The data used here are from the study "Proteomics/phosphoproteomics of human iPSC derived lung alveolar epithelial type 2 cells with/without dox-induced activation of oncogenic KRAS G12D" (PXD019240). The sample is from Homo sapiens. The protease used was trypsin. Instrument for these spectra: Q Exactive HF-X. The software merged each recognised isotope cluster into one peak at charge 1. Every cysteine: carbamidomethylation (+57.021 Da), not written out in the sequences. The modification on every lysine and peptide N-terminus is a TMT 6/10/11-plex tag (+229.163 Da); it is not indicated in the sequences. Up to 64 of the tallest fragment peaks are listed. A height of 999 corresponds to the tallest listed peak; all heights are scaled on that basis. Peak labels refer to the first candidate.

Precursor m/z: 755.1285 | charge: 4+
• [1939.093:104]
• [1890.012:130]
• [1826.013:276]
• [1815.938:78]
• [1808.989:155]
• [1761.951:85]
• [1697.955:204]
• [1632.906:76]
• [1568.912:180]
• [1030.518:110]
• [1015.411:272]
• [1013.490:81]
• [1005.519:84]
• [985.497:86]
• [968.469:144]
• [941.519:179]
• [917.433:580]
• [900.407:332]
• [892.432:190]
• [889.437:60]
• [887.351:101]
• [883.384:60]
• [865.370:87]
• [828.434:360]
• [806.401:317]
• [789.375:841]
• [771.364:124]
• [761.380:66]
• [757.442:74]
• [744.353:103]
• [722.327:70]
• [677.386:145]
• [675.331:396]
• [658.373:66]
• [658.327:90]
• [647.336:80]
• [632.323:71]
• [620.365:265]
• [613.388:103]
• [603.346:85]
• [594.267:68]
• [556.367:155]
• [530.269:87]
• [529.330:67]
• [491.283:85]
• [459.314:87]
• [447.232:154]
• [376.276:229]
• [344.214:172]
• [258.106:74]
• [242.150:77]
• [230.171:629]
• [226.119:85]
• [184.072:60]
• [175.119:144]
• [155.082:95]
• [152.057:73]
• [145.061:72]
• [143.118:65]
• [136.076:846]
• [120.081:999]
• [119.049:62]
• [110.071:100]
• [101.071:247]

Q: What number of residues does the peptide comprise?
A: 22 residues long.

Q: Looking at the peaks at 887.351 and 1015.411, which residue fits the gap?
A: The peaks are 128.060 apart, matching glutamine (Q) with residue mass 128.059.

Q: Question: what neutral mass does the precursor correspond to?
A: First m/z − 1.00728, then × 4: 3016.485 Da.

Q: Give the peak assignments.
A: 175.119 = y1, 447.232 = y4, 594.267 = y5, 722.327 = y6, 892.432 = y8, 1005.519 = y9, 1632.906 = y13, 1761.951 = y14, 1890.012 = y15, 344.214 = b1, 491.283 = b2, 887.351 = b5, 1015.411 = b6, 530.269 = y5-CH4SO, 658.327 = y6-CH4SO, 828.434 = y8-CH4SO, 941.519 = y9-CH4SO, 1568.912 = y13-CH4SO, 1697.955 = y14-CH4SO, 1826.013 = y15-CH4SO, 1939.093 = y16-CH4SO, 675.331 = b4-H3PO4, 789.375 = b5-H3PO4, 917.433 = b6-H3PO4, 1030.518 = b7-H3PO4, 1815.938 = b12-H3PO4, 529.330 = int(GKN), 658.373 = int(EGKN), 101.071 = Q immonium, 120.081 = F immonium, 230.171 = intact tag

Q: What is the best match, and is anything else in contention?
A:
- NFS(+79.97)DNQLQEGKNVIGLQM(+15.99)GTNR [99%]

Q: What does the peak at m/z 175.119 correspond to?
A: m/z 175.119: y1, the last residue (R), charge 1+.